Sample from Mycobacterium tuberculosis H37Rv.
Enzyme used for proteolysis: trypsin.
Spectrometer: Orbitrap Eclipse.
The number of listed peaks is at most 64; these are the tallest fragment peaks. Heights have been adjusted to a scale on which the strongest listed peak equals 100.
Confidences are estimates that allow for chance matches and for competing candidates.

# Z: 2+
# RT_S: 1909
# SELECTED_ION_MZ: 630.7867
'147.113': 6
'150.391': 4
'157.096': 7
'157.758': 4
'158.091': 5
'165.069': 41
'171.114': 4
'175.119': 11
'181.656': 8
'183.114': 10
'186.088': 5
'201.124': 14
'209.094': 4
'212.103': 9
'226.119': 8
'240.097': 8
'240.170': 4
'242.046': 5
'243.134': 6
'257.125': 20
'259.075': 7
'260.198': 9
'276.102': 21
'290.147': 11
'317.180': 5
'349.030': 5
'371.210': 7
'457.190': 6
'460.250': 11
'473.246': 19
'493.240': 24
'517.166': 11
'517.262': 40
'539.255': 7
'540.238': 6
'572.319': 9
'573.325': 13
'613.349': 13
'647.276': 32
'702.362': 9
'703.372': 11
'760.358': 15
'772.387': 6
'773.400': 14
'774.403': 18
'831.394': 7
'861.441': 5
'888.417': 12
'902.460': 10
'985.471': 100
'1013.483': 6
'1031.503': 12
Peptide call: M[Oxidation]QPGALGGGADDR, 0.99
Elemental formula: C49H81N17O20S | Calculated mass: 1259.5564 Da | Cleavages seen: 7 of 12 | Source protein: propanoyl-CoA C-acyltransferase (ltp1, O33332) | Organism: Mycobacterium tuberculosis | Order not shown by the fragments: M1-Q2, G7-D11
Fragment assignments:
ion	m/z
y11	985.471
y7	647.276
y11 2+	493.240
b2	276.102
y8	760.358
y10	888.417
y2	290.147
y1	175.119
b2-CH4SO	212.103
internal PGA	226.119
b2-NH3	259.075
y9	831.394
internal GGA	186.088
y1-NH3	158.091